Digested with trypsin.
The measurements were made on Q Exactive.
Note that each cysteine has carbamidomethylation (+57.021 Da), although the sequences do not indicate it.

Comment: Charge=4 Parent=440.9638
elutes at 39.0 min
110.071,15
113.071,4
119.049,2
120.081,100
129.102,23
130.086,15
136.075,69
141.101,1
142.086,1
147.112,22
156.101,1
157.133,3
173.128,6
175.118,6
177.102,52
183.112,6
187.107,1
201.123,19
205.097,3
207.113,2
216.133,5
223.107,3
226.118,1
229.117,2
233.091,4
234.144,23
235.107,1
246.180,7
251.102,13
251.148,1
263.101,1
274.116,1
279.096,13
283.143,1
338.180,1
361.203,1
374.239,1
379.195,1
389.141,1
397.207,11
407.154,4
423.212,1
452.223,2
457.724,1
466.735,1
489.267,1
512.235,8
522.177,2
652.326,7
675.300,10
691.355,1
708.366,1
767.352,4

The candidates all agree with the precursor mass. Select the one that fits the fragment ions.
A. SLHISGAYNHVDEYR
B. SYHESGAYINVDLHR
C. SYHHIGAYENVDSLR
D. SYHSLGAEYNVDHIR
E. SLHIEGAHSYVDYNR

E: SLHIEGAHSYVDYNR. Ion matches (b and y): 3 for A, 2 for B, 2 for C, 2 for D and 7 for E.

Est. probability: 0.99
Assignments:
110.071 → imm. H
136.075 → imm. Y
173.128 → a2
175.118 → y1
183.112 → b2-H2O
201.123 → b2
338.180 → b3
423.212 → b8++
452.223 → y3
457.724 → b9-H2O++
466.735 → b9++
708.366 → b7